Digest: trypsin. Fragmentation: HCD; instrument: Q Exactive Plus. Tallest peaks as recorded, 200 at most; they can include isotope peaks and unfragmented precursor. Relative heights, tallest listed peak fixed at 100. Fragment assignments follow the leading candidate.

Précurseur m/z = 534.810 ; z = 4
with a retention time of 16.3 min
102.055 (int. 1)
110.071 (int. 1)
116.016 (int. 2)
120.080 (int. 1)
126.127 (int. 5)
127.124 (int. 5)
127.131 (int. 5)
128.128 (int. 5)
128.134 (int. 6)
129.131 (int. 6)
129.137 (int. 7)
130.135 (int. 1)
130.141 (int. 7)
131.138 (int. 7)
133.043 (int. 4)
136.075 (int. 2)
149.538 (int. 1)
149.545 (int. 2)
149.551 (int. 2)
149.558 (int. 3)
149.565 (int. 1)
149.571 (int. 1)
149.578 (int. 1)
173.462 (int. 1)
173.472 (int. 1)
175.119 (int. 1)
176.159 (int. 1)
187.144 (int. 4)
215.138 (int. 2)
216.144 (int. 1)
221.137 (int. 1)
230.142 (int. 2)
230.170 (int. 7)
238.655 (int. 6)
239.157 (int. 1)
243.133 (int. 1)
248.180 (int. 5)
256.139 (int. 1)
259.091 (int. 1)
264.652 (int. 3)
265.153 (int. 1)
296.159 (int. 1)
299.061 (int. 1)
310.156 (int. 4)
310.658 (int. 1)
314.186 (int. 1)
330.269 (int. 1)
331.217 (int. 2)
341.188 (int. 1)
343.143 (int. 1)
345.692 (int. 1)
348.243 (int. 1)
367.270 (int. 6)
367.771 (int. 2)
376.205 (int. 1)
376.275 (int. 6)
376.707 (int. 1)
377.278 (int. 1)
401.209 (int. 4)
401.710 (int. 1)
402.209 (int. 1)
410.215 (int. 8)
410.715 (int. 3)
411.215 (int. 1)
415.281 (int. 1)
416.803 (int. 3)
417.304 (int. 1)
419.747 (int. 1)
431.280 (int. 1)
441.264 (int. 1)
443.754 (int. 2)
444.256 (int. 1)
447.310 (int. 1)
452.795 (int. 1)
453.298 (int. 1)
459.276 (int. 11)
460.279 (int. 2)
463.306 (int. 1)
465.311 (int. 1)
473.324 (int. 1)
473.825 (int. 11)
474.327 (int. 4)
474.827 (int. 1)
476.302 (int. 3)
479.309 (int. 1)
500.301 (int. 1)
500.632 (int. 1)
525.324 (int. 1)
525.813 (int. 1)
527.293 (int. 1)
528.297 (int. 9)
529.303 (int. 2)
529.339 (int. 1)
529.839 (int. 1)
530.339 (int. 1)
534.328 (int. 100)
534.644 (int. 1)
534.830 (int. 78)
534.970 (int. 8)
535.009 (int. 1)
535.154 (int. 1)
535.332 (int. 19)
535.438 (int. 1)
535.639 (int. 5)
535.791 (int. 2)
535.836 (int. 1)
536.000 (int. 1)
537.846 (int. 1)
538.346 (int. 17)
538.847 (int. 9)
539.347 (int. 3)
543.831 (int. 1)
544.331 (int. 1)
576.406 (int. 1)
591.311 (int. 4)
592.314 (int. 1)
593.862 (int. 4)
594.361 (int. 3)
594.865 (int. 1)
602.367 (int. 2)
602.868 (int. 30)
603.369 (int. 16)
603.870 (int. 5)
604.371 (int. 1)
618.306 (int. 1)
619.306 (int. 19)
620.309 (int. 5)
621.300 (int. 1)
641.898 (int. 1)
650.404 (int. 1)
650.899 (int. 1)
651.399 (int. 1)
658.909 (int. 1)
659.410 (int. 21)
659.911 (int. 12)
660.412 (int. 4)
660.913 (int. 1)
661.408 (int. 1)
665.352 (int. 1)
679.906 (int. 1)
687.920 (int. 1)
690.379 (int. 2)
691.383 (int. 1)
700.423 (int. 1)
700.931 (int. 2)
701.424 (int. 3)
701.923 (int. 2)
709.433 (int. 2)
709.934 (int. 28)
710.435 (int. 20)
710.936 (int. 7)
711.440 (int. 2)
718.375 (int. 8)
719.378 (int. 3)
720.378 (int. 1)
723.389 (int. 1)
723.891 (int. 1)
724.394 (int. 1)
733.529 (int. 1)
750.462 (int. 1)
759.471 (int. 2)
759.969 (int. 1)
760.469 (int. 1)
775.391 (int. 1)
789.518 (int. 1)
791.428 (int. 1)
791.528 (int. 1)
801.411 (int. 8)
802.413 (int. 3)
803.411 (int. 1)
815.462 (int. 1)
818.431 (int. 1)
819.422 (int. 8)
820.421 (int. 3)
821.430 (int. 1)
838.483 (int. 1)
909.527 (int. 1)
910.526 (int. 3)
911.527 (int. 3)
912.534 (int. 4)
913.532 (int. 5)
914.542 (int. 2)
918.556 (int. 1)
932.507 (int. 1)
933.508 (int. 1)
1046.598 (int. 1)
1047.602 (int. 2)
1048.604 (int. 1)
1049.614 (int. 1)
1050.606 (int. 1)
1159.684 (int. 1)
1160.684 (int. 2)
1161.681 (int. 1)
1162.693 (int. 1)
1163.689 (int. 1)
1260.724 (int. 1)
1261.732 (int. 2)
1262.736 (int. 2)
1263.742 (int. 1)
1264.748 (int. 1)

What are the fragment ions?
E immonium 102.055, tag reporter 126.127, tag reporter 127.124, tag reporter 127.131, tag reporter 128.128, tag reporter 128.134, tag reporter 129.131, tag reporter 129.137, tag reporter 130.135, tag reporter 130.141, tag reporter 131.138, C(cam) immonium 133.043, TL-28 internal 187.144, TL internal 215.138, cleaved tag 230.170, LE internal 243.133, EE internal 259.091, b1 331.217, y2(2+) 367.270, y2(2+) isotope 367.771, y1 376.275, y1 isotope 377.278, y3(2+) 416.803, y3(2+) isotope 417.304, a2 431.280, b2-18 441.264, b2 459.276, b2 isotope 460.279, y4-17(2+) 465.311, y4(2+) 473.825, y4(2+) isotope 474.327, y4(2+) 2nd isotope 474.827, y5-18(2+) 529.339, y5-18(2+) isotope 529.839, y5-18(2+) 2nd isotope 530.339, y5(2+) 538.346, y5(2+) isotope 538.847, y5(2+) 2nd isotope 539.347, a3 591.311, a3 isotope 592.314, y6-18(2+) 593.862, y6-18(2+) isotope 594.361, y6-18(2+) 2nd isotope 594.865, y6(2+) 602.868, y6(2+) isotope 603.369, y6(2+) 2nd isotope 603.870, y6(2+) 3rd isotope 604.371, b3 619.306, b3 isotope 620.309, y7-18(2+) 650.404, y7(2+) 659.410, y7(2+) isotope 659.911, y7(2+) 2nd isotope 660.412, y7(2+) 3rd isotope 660.913, a4 690.379, a4 isotope 691.383, y8-18(2+) 700.931, y8-17(2+) 701.424, y8-17(2+) isotope 701.923, y8(2+) 709.934, y8(2+) isotope 710.435, y8(2+) 2nd isotope 710.936, y8(2+) 3rd isotope 711.440, b4 718.375, b4 isotope 719.378, b4 2nd isotope 720.378, y2 733.529, y9-18(2+) 750.462, y9(2+) 759.471, y9(2+) isotope 759.969, y9(2+) 2nd isotope 760.469, a5 791.428, b5-18 801.411, b5-18 isotope 802.413, b5-18 2nd isotope 803.411, b5 819.422, b5 isotope 820.421, b5 2nd isotope 821.430, b6 932.507, b6 isotope 933.508

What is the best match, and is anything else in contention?
* [+229.1629]-TQC[+57.0215]VTLEENVK[+229.1629]K[+229.1629] | firm, 99%

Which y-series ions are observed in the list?
y1, y2, y3, y4, y5, y6, y7, y8 and y9.

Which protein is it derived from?
3-isopropylmalate dehydratase (CTHT_0030240, G0S3Q4, Chaetomium thermophilum), residues 93 to 104.